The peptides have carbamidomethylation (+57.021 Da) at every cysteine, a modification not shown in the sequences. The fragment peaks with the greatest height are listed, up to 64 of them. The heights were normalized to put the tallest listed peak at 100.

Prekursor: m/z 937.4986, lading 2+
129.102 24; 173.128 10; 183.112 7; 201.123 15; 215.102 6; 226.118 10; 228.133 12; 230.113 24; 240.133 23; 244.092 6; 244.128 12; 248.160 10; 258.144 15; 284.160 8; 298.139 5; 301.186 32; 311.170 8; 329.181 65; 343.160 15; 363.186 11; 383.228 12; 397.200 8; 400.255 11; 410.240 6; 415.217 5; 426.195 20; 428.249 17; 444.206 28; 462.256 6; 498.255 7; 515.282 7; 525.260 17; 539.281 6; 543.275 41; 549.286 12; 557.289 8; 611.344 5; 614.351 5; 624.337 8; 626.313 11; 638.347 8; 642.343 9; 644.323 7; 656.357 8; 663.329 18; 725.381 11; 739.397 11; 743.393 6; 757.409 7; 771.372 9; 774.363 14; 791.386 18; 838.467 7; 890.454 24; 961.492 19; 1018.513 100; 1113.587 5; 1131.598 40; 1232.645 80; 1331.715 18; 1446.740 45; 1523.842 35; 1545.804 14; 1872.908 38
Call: VTGAVDVTLGAVQNSVDKT
Match confidence: firm
Molecular formula: C79H136N22O30
Calculated mass: 1872.9793 Da
Cleavages seen: 16 of 18
Source protein: Perilipin-3 (Plin3, Q9DBG5)
Ions assigned:
  1018.513 y10
  1232.645 y12
  329.181 b4
  1446.740 y14
  543.275 b6
  1131.598 y11
  301.186 a4
  890.454 y8
  230.113 int. TGA
  240.133 b3-H2O
  961.492 y9
  791.386 y7
  663.329 y6
  1331.715 y13
  525.260 b6-H2O
  428.249 b5
  343.160 int. GAVD
  258.144 b3
  201.123 b2
  1545.804 y15
  774.363 y7-NH3
  244.128 int. DK
  549.286 y5
  228.133 int. VQ
  363.186 y3
  400.255 a5
  725.381 b8-H2O
  248.160 y2
  173.128 a2
  642.343 b7
  311.170 b4-H2O
  624.337 b7-H2O
  183.112 b2-H2O
  838.467 b9-H2O
  515.282 a6
  462.256 y4
  410.240 b5-H2O
  215.102 int. VD
  743.393 b8
  1113.587 y11-H2O
  614.351 a7
  415.217 int. VDVT

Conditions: Source organism: Mus musculus. No protease was used to prepare these peptides. Analysis was carried out on Q Exactive.